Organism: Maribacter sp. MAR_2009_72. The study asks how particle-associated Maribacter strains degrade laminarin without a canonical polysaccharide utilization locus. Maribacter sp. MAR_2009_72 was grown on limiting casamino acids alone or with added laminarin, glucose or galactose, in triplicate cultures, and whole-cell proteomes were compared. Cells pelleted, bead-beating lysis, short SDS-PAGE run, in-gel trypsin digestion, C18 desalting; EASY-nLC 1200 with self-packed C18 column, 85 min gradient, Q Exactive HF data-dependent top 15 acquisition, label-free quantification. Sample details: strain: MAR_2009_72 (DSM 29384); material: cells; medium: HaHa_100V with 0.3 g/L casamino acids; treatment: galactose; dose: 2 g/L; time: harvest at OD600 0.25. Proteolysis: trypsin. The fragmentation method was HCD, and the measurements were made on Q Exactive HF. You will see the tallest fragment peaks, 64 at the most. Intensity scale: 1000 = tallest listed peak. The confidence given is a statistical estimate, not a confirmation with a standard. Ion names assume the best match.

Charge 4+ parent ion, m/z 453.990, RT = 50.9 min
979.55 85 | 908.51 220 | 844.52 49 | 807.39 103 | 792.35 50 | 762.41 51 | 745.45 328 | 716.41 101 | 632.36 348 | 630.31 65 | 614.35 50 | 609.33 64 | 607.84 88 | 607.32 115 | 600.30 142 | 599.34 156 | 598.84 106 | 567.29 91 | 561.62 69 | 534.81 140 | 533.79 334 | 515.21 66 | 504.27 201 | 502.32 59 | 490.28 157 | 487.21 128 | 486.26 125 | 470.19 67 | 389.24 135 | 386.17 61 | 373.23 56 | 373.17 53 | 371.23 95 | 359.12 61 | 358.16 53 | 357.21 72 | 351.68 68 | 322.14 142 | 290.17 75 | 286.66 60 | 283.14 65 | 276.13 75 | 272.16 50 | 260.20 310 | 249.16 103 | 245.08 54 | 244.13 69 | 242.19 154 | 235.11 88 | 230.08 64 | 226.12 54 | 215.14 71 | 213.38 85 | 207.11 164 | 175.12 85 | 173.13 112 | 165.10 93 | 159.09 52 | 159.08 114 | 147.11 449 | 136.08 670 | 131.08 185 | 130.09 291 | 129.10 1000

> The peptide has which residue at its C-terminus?
Lysine, K.

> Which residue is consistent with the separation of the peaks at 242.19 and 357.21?
Gap 115.02: aspartate (D), residue mass 115.03.

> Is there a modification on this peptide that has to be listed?
No.

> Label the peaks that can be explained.
147.11: y1 +K, 260.20: y2 +L, 389.24: y3 +E, 504.27: y4 +D, 632.36: y5 +K, 745.45: y6 +L, 373.23: y6²⁺, 908.51: y7 +Y, 979.55: y8 +A, 490.28: y8²⁺, 533.79: y9²⁺ +S, 607.32: y10²⁺ +F, 567.29: y14³⁺, 242.19: b2 +IK, 357.21: b3 +D, 600.30: b5 +NE, 129.10: y1-H2O, 130.09: y1-NH3, 371.23: y3-H2O, 486.26: y4-H2O, 614.35: y5-H2O, 131.08: internal-SA-CO, 159.08: internal-SA, 207.11: internal-FS-CO, 230.08: internal-DN, 235.11: internal-FS, 244.13: internal-KD, 245.08: internal-DE, 322.14: internal-SAY, 358.16: internal-DEL, 359.12: internal-DNE, 373.17: internal-KDE, 136.08: Imm-Y

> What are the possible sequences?
IKDNEFSAYLKDELK
Est. probability: 99%

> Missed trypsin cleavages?
The missed-cleavage count is 2, with no cut after K2 and K11.

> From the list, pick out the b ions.
b2, b3 and b5.

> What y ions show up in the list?
y1, y2, y3, y4, y5, y6, y7, y8, y9, y10 and y14.